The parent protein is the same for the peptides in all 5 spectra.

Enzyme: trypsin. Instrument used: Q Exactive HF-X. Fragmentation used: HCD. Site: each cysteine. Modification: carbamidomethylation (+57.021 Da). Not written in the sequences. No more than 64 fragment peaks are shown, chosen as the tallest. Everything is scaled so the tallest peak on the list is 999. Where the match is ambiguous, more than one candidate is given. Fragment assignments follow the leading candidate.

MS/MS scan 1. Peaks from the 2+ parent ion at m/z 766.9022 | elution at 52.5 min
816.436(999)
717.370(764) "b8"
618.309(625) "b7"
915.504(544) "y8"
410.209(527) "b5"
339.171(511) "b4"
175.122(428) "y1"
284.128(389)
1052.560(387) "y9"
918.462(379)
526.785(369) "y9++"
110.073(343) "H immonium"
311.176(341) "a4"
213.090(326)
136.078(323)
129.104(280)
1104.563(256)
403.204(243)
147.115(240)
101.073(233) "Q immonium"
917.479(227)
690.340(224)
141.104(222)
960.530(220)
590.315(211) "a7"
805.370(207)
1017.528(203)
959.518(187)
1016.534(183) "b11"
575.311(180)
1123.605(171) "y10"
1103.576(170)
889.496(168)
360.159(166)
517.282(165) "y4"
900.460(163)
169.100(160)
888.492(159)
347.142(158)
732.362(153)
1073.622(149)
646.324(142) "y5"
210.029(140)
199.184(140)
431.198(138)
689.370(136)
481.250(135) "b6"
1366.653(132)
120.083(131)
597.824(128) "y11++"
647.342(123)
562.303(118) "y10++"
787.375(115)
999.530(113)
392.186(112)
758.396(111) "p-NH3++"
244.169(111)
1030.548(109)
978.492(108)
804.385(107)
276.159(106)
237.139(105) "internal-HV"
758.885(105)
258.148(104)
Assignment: (-17.03)-QAGVAAHVVAEINDR (0.90)
Probably mixed in: APDFSVLDNGLEEK (2+), giving y1 147.12; b2 169.10; y2 276.16; b3 284.13; b4 431.20; y5 575.31; y7 804.39; y10 1103.58

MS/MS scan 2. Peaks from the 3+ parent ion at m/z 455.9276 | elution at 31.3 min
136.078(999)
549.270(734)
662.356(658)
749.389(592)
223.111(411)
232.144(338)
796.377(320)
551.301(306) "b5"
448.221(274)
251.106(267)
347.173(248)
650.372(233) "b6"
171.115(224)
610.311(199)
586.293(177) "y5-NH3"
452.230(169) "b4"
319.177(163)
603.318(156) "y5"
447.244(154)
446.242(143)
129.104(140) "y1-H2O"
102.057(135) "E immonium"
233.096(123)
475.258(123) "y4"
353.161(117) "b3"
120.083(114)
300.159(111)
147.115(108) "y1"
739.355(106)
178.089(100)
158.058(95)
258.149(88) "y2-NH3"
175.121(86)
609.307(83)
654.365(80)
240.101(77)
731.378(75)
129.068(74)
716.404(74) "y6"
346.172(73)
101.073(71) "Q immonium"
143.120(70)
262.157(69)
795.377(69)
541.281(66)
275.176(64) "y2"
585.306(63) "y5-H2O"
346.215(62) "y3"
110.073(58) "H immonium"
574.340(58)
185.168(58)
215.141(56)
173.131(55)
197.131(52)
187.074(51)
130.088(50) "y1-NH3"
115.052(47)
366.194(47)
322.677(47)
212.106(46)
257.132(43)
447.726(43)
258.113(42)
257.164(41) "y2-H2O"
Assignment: TNHVVVIQEAQK (0.99)
Probably mixed in: YSLTESGR (2+), giving y1 175.12; y2 232.14; b2 251.11; y3 319.18; y4 448.22; y5 549.27; y6 662.36; y7 749.39

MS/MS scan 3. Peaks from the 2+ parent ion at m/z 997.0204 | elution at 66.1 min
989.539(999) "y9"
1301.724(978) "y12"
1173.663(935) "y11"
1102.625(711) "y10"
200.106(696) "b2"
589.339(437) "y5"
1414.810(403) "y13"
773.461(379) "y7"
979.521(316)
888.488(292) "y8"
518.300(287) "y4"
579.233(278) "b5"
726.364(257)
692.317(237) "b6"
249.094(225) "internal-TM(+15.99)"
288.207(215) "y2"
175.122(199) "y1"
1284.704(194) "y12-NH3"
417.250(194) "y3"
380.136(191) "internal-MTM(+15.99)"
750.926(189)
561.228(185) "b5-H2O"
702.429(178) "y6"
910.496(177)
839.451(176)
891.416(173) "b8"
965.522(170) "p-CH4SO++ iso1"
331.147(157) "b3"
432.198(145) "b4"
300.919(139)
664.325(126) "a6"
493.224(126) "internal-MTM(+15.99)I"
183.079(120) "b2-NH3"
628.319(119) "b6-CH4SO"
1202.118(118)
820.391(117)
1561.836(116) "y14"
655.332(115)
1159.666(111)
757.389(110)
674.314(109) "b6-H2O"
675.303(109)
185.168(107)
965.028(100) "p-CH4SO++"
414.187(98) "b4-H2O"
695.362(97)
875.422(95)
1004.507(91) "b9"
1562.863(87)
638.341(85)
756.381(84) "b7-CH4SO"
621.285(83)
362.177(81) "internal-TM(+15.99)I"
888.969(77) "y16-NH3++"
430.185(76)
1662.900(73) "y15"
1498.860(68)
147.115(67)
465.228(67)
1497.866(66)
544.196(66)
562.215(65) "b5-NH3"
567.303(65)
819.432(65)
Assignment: AQMTM(+15.99)IQAITDALATELR (0.99)

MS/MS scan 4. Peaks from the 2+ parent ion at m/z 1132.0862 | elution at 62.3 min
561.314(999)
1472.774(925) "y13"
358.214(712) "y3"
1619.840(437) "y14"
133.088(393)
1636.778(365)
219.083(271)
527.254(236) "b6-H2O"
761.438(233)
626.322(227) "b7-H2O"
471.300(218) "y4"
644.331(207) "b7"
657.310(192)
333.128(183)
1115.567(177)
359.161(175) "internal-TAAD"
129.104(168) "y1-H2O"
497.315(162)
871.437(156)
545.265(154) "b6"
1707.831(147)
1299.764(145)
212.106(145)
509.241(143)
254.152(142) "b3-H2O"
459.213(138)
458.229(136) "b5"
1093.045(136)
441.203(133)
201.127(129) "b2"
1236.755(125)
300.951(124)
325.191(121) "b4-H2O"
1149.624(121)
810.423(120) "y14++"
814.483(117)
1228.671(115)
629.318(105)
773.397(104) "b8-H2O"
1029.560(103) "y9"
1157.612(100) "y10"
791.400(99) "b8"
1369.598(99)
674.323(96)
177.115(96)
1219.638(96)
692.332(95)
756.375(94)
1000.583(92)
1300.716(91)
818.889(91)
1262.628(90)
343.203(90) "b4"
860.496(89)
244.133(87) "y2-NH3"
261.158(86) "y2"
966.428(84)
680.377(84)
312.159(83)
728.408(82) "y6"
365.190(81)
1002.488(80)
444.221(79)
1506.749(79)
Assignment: VTAADSVFPFAQAETAWLPNK (0.99)

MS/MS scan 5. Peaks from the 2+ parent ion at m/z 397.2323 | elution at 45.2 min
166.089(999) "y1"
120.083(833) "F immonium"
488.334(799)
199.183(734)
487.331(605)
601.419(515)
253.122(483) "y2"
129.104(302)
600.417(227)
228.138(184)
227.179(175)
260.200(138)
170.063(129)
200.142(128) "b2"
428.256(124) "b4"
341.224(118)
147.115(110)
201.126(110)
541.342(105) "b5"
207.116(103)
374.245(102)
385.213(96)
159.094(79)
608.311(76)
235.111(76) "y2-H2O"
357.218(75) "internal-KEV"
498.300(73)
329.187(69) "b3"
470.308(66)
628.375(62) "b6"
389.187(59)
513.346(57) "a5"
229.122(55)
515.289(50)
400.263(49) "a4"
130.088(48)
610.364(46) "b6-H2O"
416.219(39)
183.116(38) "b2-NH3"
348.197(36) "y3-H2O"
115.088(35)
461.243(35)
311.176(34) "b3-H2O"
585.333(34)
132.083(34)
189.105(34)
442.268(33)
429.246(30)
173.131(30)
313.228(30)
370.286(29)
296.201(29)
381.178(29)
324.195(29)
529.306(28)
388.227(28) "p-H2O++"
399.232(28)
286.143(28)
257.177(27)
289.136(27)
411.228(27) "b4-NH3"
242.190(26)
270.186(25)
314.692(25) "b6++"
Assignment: AKEVLSF (0.98)

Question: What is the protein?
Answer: Alpha-ketoacid dehydrogenase subunit beta (pdhB, A0A1D2LSI4, Brochothrix thermosphacta).

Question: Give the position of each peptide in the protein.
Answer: AQMTMIQAITDALATELR (2-19), TNHVVVIQEAQK (254-265), QAGVAAHVVAEINDR (266-280), VTAADSVFPFAQAETAWLPNK (292-312), AKEVLSF (319-325).

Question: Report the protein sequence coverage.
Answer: Together they cover 73 out of 325 residues (22%).